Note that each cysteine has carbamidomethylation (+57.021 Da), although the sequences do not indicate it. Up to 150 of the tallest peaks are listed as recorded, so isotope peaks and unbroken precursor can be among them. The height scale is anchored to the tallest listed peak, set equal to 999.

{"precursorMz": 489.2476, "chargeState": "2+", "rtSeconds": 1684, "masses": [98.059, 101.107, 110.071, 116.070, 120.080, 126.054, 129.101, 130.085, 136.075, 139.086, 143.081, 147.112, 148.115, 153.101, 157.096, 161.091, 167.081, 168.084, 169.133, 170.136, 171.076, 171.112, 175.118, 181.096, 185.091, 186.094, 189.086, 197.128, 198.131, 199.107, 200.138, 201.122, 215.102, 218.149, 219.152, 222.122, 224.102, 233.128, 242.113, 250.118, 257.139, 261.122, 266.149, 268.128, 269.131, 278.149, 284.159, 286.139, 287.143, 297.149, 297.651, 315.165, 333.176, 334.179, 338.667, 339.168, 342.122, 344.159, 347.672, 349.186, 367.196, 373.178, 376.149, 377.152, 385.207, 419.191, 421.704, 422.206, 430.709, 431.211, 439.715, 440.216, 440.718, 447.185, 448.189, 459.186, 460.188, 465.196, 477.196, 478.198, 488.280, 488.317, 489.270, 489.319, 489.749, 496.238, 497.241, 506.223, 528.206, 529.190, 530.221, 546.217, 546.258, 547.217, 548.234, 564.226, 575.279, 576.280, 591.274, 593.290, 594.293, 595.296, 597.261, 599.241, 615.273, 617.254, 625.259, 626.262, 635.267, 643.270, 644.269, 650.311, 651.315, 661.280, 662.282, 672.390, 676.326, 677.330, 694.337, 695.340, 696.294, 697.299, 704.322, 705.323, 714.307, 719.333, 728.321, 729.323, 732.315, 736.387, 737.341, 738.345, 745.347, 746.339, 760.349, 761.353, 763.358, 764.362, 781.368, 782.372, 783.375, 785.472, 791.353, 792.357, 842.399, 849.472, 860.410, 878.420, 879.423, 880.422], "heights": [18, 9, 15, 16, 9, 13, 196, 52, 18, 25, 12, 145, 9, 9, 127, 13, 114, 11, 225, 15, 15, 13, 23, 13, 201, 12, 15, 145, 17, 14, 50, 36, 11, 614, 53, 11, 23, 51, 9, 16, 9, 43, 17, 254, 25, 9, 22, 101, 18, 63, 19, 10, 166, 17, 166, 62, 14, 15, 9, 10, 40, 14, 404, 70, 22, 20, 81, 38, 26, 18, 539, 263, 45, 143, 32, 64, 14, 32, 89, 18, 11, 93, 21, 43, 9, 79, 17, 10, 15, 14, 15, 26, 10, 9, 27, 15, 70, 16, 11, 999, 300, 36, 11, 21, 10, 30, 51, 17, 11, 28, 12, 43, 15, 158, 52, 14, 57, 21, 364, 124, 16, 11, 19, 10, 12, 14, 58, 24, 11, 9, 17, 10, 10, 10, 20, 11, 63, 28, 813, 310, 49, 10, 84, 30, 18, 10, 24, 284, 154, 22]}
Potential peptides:
1) VPSTPYDAK: 99%
Modified residues: none | Chemical formula: C44H68N10O15 | Calculated monoisotopic mass: 976.4866 Da | Precursor mass error: -6.0 ppm | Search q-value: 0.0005 | From protein: Transketolase, central region (Fjoh_1475, A5FJW2) | Protein positions: 147-155 | Measured neutral mass: 976.481 Da | Cleavage: one end was not made by the enzyme
Peak identities: y1 (147.112); y2 (218.149); y3 (333.176); y4 (496.238); y5 (593.290); y5^2+ (297.149); y6 (694.337); y6^2+ (347.672); y7 (781.368); y8 (878.420); y8^2+ (439.715); b2 (197.128); b3 (284.159); b4 (385.207); b7 (760.349); y1-H2O (129.101); y1-NH3 (130.085); y2-H2O (200.138); y2-NH3 (201.122); y3-H2O (315.165); y5-H2O (575.279); y6-H2O (676.326); y6-H2O^2+ (338.667); y7-H2O (763.358); y8-H2O (860.410); y8-H2O^2+ (430.709); b3-H2O (266.149); b4-H2O (367.196); a2 (169.133); int. PS-CO (157.096); int. ST-CO (161.091); int. PS-H2O (167.081); int. ST-H2O (171.076); int. TP-CO (171.112); int. TP-H2O (181.096); int. PS (185.091); int. ST (189.086); int. TP (199.107); int. PY-CO (233.128); int. PY (261.122); int. PST-H2O (268.128); int. PST (286.139); int. PYD (376.149); int. PYDA (447.185); int. TPYD (477.196); int. PSTPYD (661.280); imm K (101.107); imm Y (136.075); y1 isotope (148.115); int. PS-H2O isotope (168.084); a2 isotope (170.136); int. PS isotope (186.094); b2 isotope (198.131); y2 isotope (219.152); int. PST-H2O isotope (269.131); int. PST isotope (287.143); y5^2+ isotope (297.651); y3 isotope (334.179); y6-H2O^2+ isotope (339.168); int. PYD isotope (377.152); y8-H2O^2+ isotope (431.211); y8^2+ isotope (440.216); y8^2+ 2nd isotope (440.718); int. PYDA isotope (448.189); int. TPYD isotope (478.198); y4 isotope (497.241); y5-H2O isotope (576.280); y5 isotope (594.293); y5 2nd isotope (595.296); int. PSTPYD isotope (662.282); y6-H2O isotope (677.330); y6 isotope (695.340); b7 isotope (761.353); y7-H2O isotope (764.362); y7 isotope (782.372); y7 2nd isotope (783.375); y8 isotope (879.423); y8 2nd isotope (880.422)

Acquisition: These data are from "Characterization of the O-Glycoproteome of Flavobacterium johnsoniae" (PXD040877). The sample comes from Flavobacterium johnsoniae UW101. Recorded for this sample: strain: UW101; material: soluble fraction; extract: SDS-PAGE gel bands, trypsin digest. Peptides were produced with trypsin as the protease. Instrument = Orbitrap Fusion Lumos.